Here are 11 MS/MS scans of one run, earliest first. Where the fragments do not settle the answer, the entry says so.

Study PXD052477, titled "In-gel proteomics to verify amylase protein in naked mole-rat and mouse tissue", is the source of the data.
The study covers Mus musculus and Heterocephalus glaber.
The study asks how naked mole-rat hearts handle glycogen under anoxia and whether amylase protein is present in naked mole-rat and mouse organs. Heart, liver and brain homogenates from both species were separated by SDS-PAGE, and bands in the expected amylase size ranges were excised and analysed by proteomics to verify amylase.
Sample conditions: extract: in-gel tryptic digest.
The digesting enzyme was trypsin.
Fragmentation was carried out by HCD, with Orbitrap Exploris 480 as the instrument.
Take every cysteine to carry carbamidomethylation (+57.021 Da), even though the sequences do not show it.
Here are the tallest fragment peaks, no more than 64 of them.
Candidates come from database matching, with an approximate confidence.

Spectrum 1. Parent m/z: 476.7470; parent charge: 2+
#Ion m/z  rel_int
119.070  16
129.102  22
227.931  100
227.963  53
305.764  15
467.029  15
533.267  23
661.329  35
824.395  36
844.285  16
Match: KYQTEQR - 95%
PTMs: none | Elemental formula: C40H65N13O14 | Intensity explained: 28% | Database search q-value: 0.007
Annotation:
m/z 533.267: y4
m/z 661.329: y5
m/z 824.395: y6

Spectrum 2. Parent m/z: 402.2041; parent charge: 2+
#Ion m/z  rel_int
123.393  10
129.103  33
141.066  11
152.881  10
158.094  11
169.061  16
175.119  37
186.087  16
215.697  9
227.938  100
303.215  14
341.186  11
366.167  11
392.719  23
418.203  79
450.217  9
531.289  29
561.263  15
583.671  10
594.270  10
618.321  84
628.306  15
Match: ANSLQDR - 85%
PTMs: none | Elemental formula: C31H54N12O13 | Intensity explained: 48% | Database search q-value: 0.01
Annotation:
m/z 175.119: y1
m/z 418.203: y3
m/z 531.289: y4
m/z 618.321: y5
m/z 186.087: b2
m/z 169.061: b2-17
m/z 158.094: a2

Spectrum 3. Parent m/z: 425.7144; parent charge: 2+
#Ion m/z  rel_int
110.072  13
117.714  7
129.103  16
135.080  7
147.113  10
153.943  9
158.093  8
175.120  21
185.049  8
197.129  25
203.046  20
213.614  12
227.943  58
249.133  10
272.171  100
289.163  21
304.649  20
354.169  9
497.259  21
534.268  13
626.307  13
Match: [-17.0265]-QLEAHNR - 70%
Annotation:
m/z 175.120: y1
m/z 289.163: y2
m/z 497.259: y4
m/z 249.133: y4^2
m/z 626.307: y5
m/z 354.169: b3
m/z 158.093: y1-17
m/z 304.649: y5-18^2
m/z 197.129: a2
m/z 110.072: imm H

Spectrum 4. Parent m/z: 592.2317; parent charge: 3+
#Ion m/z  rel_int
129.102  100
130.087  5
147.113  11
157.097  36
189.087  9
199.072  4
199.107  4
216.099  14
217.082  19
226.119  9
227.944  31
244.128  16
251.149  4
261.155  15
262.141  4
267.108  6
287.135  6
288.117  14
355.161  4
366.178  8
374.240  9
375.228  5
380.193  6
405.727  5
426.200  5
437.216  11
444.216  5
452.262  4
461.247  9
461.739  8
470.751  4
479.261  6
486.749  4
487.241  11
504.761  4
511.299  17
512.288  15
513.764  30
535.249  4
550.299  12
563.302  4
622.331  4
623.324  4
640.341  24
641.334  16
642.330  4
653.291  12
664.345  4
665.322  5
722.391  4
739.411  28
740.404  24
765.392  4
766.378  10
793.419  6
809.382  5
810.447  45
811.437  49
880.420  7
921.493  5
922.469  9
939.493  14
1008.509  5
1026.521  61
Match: not identified

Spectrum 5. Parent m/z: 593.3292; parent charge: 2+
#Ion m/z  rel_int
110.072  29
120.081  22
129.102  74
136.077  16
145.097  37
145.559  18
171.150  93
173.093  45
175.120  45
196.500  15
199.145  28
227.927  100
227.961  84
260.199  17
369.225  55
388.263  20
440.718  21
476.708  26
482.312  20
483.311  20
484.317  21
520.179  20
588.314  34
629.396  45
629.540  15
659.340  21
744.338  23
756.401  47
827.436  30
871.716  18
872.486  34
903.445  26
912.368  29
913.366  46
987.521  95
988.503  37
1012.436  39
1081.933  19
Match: VVDNEGALQLK - 85%
PTMs: none | Elemental formula: C51H88N14O18 | Intensity explained: 31% | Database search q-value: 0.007
Annotation:
m/z 260.199: y2
m/z 388.263: y3
m/z 629.396: y6
m/z 872.486: y8
m/z 987.521: y9
m/z 199.145: b2
m/z 129.102: y1-18
m/z 484.317: y4-17
m/z 171.150: a2

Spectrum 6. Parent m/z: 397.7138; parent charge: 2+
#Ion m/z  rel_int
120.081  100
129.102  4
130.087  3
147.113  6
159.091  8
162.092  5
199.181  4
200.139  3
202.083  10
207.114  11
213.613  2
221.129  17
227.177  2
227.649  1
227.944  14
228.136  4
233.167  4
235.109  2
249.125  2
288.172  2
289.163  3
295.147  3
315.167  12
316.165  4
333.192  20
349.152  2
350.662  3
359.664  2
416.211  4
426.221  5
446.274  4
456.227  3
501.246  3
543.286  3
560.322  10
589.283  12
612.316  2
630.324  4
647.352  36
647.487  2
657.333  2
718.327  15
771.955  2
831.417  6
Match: unidentified

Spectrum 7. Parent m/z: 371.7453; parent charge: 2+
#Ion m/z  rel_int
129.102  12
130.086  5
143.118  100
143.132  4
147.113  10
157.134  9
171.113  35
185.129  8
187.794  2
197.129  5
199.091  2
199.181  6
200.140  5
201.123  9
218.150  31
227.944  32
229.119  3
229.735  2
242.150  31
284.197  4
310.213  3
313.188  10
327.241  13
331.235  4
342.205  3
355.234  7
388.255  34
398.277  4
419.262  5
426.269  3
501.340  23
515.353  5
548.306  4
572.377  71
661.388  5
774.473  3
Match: GLALGIAK - 95%
PTMs: none | Elemental formula: C34H63N9O9 | Intensity explained: 80% | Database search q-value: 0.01
Annotation:
m/z 147.113: y1
m/z 218.150: y2
m/z 331.235: y3
m/z 388.255: y4
m/z 501.340: y5
m/z 572.377: y6
m/z 171.113: b2
m/z 242.150: b3
m/z 355.234: b4
m/z 129.102: y1-18
m/z 130.086: y1-17
m/z 200.140: y2-18
m/z 201.123: y2-17
m/z 143.118: a2
m/z 327.241: a4
m/z 157.134: int(LA-28)
m/z 185.129: int(LA)
m/z 284.197: int(LGI)
Looks chimeric with: ILDLIESGKK [z=3] - b3 342.205, y4 419.262, y5 548.306, y6 661.388, y7 774.473

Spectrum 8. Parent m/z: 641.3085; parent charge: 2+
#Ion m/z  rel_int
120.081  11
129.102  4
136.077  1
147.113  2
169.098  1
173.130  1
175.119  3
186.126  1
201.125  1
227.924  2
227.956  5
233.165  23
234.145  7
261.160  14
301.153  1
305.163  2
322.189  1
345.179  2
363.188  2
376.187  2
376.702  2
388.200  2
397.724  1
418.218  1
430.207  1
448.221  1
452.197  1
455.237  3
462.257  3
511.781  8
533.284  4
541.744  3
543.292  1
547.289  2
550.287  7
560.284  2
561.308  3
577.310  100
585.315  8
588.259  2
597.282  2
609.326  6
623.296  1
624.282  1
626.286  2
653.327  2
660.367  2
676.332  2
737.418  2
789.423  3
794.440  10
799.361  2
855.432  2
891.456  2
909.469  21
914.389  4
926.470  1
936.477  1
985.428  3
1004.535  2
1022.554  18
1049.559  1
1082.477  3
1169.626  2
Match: not identified

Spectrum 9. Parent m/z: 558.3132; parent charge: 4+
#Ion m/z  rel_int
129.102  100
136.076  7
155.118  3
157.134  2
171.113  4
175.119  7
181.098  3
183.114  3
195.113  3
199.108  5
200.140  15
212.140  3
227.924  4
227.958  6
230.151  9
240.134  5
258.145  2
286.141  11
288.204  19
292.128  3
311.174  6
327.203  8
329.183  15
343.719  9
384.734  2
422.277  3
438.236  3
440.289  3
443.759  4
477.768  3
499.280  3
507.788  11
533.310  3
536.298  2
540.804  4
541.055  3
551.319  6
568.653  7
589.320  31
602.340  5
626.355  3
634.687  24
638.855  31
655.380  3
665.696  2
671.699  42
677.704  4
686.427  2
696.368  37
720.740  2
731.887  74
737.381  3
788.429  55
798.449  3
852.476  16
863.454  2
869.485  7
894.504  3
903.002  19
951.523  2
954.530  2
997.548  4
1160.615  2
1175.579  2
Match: unassigned

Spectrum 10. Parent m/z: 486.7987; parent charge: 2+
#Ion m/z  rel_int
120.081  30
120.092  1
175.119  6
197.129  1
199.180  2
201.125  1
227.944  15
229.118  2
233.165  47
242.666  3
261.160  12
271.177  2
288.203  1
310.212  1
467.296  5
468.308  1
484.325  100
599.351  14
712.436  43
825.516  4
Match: FLLEVPVR - 85%
PTMs: none | Elemental formula: C47H77N11O11 | Intensity explained: 54% | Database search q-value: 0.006
Annotation:
m/z 175.119: y1
m/z 599.351: y5
m/z 712.436: y6
m/z 825.516: y7
m/z 261.160: b2
m/z 233.165: a2
m/z 197.129: int(VP)
m/z 201.125: int(EV-28)
m/z 229.118: int(EV)
m/z 120.081: imm F

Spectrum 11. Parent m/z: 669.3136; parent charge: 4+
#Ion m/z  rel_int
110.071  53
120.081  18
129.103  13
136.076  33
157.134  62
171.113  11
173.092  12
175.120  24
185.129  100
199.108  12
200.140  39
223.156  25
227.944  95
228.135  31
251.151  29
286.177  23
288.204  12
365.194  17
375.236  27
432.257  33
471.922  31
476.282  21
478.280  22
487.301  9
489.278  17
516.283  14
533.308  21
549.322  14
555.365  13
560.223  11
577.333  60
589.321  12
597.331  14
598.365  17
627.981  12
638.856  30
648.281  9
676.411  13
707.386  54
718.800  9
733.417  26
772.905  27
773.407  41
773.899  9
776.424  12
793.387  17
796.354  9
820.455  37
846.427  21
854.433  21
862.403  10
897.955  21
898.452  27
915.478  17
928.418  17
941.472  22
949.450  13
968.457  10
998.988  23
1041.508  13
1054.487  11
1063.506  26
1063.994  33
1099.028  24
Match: no reliable match